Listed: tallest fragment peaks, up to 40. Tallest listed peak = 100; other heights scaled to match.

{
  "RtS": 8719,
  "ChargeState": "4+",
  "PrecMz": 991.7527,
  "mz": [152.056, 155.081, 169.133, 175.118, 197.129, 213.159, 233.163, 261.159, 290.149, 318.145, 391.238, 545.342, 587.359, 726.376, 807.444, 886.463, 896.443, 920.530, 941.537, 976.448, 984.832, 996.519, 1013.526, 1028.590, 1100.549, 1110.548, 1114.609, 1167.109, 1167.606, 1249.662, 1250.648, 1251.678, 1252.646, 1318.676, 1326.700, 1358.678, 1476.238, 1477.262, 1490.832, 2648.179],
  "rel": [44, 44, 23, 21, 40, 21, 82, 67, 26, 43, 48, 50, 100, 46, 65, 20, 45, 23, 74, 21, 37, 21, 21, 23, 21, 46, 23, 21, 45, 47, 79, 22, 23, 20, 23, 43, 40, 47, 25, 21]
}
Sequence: IAQEANVSTVPGYMGLIEDADEAVKISNQIGYPVMIK
Confidence: 0.90
PTMs: none
Calculated monoisotopic mass: 3963.0009 Da
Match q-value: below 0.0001
Precursor neutral mass: 3962.982 Da
Matched peaks:
| m/z | ion |
|---|---|
| 587.36 | y5 |
| 807.44 | y7 |
| 391.24 | y3 |
| 1249.66 | y11 |
| 726.38 | b7 |
| 1167.61 | b12 |
| 896.44 | b9-18 |
| 318.15 | PGY internal |
| 1476.24 | y27^2+ |
| 1490.83 | y13 |
| 920.53 | y8 |
| 1167.11 | y21^2+ |
| 1013.53 | b10 |

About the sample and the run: Species in the dataset: Alteromonas macleodii and Ruegeria pomeroyi DSS-3. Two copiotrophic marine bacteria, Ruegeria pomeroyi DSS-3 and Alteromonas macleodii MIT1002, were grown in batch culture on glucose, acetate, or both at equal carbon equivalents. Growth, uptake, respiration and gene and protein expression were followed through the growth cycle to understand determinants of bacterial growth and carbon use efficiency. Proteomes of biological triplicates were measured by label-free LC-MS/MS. Sample details: strain: DSS-3; material: cells; medium: glucose + acetate. Proteins were digested with trypsin. These spectra were measured on Orbitrap Fusion.